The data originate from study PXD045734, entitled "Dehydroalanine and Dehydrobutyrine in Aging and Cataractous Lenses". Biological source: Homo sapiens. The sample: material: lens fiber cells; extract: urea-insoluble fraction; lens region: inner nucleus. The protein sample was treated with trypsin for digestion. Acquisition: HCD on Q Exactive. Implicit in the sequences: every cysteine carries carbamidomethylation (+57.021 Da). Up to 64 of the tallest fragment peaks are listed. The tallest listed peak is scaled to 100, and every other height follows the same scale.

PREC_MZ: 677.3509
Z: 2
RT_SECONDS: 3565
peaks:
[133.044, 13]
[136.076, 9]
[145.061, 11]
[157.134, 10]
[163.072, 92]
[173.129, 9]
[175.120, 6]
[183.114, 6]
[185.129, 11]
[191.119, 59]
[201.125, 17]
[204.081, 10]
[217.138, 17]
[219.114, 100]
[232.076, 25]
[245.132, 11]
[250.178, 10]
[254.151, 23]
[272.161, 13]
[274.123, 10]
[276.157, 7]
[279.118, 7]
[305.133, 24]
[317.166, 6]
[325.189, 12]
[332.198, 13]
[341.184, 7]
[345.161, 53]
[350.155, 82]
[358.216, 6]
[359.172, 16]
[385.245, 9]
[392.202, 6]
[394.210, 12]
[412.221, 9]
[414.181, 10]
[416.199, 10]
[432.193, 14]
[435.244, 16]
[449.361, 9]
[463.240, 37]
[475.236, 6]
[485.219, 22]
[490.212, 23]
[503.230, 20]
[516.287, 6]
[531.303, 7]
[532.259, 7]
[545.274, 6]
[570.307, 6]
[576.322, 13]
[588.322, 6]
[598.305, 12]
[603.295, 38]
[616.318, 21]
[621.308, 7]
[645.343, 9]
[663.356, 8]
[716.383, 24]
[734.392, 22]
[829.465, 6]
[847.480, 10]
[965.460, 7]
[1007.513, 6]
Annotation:
b2 219.114
y2 163.072
b3 350.155
a2 191.119
int(ALC) 345.161
b4 463.240
int(CA) 232.076
b7-H2O 716.383
int(LSA-H2O) 254.151
b7 734.392
int(LS) 201.125
int(MI-CO) 217.138
a4 435.244
int(SALC) 432.193
Imm-C(cam) 133.044
int(LSA) 272.161
b5 576.322
int(MI) 245.132
y2-H2O 145.061
int(AL) 185.129
int(LC) 274.123
int(ALCA) 416.199
int(AL-CO) 157.134
b8 847.480
int(CA-CO) 204.081
b6-H2O 645.343
int(ILSA) 385.245
int(LS-CO) 173.129
b6 663.356
int(FM) 279.118
y3 276.157
int(FMI) 392.202
b9 1007.513
int(MIL) 358.216
b8-H2O 829.465
int(LS-H2O) 183.114
Putative IDs:
* AFMILSALCAISG - near certain, 99%
PTMs: only the fixed ones; Elemental formula: C60H100N14O17S2; Calculated mass: 1352.6832 Da; Mass error: +3.0 ppm; Cleavages seen: 10 of 12; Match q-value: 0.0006; From protein: Lens fiber membrane intrinsic protein (LIM2, P55344); Taxon: Homo sapiens; Measured neutral mass: 1352.687 Da; Termini: one end was not made by the enzyme; Stretches of unproven order: A1-F2, S12-G13